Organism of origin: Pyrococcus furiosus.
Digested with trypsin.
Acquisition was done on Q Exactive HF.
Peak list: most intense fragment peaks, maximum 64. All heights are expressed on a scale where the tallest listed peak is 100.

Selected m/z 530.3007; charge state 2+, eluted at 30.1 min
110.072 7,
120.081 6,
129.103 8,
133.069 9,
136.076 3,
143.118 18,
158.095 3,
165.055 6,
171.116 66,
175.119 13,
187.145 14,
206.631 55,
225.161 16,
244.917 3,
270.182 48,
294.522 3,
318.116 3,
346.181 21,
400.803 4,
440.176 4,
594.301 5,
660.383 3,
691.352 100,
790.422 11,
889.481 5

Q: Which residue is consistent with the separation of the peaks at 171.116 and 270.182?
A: The step is 99.066; valine (V) has residue mass 99.068 and matches it.

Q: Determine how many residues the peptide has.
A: The peptide has 11 residues.

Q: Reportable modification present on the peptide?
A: No, none to report.

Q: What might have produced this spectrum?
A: VAVVPGSAFGR
Probability correct: 0.99
Not ruled out: none found

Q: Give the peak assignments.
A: {"y1": 175.119, "y6": 594.301, "y7": 691.352, "y7++": 346.181, "y8": 790.422, "b2": 171.116, "b3": 270.182, "y1-NH3": 158.095, "a2": 143.118, "immonium F": 120.081}

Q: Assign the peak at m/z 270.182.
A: Ion b3 is the peak at m/z 270.182: the first 3 residues (VAV), charge 1+.

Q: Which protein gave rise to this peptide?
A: Aminotransferase (PFDSM3638_06250, A0A5C0XNT8), residues 345 to 355.